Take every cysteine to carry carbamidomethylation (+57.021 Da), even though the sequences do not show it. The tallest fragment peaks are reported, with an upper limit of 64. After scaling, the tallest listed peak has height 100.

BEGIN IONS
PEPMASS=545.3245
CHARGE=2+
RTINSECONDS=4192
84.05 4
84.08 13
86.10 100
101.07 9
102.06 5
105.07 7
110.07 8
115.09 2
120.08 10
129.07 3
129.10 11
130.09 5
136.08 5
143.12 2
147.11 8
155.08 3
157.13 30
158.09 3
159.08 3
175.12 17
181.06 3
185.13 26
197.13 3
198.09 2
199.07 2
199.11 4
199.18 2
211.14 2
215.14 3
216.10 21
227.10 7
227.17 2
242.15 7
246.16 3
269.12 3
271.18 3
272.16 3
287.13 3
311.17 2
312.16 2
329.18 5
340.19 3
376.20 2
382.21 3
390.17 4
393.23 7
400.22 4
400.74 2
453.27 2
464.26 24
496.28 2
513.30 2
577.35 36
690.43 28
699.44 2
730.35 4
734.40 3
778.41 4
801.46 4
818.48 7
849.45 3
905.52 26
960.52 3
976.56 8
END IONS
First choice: LASQLLAFAR
Confidence in the match: 0.99
Modified residues: none
Calculated mass: 1088.6342 Da
Share of listed intensity explained: 75%
Bond coverage: 9 of 9
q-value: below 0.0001
Organism: Myxococcus xanthus
Observed mass: 1088.634 Da
Marked peaks: imm(Q-NH3) 84.05 | imm(L/I) 86.10 | imm(Q) 101.07 | imm(F) 120.08 | a2 157.13 | y1-NH3 158.09 | int AS 159.08 | y1 175.12 | b2 185.13 | int SQ-H2O 198.09 | int LL-CO 199.18 | int SQ 216.10 | int LL 227.17 | int QL 242.15 | y2 246.16 | int ASQ-H2O 269.12 | b3 272.16 | int ASQ 287.13 | int SQL-H2O 311.17 | int SQL 329.18 | y3-NH3 376.20 | b4-H2O 382.21 | y3 393.23 | b4 400.22 | y8^2+ 453.27 | y4 464.26 | b5 513.30 | y5 577.35 | y6 690.43 | y7-NH3 801.46 | y7 818.48 | y8 905.52 | y9 976.56

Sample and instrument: This one is from Myxococcus xanthus DK 1622. The sample: strain: DK1622 derivative. Cleavage enzyme: trypsin. Source instrument: Q Exactive.